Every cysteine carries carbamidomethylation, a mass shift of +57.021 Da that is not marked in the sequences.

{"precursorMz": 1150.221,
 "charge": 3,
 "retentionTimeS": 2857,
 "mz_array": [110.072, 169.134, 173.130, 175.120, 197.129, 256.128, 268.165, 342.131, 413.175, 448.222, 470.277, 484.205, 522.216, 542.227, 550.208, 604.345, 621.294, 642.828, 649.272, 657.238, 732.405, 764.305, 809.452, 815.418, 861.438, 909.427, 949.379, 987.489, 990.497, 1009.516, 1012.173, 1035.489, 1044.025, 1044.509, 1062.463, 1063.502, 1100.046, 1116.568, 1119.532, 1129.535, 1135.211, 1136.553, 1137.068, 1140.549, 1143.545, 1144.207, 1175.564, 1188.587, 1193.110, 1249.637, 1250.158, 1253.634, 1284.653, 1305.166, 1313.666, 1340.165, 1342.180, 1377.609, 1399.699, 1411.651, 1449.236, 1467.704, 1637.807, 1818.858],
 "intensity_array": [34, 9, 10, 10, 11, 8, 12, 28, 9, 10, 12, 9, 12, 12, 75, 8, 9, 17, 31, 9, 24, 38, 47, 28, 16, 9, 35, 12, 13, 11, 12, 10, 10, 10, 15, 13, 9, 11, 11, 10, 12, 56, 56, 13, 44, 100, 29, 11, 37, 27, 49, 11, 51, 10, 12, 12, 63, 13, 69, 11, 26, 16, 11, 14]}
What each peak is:
  110.07 H immonium
  175.12 y1
  604.35 y6
  732.41 y8
  861.44 y9
  909.43 y17(2+)
  987.49 y18(2+)
  990.50 y10
  1012.17 y28(3+)
  1035.49 y19-NH3(2+)
  1044.03 y19(2+)
  1119.53 y11
  1136.55 y21(2+)
  1144.21 prec-H2O(3+)
  1193.11 y22(2+)
  1249.64 y23(2+)
  1305.17 y24-NH3(2+)
  1313.67 y24(2+)
  1342.18 y25(2+)
  1377.61 y13
  1399.70 y26(2+)
  1449.24 y27(2+)
  1637.81 b30(2+)
Best candidate: [Acetyl]-AWDHVDGQILGQLRPLTEEEEEEGAGATLSR
Confidence in the match: strong, 90%
Competing matches: n/a
Modifications: acetylation on the N-terminus; Formula: C147H230N42O54; Bond coverage: 18 of 30; Precursor neutral mass: 3447.641 Da; Residues whose order the peaks leave open: A1-D3, G11-Q12, P15-E18, G24-A25, G26-S30

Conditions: Organism: Homo sapiens. Proteins were digested with trypsin. Fragmented using HCD.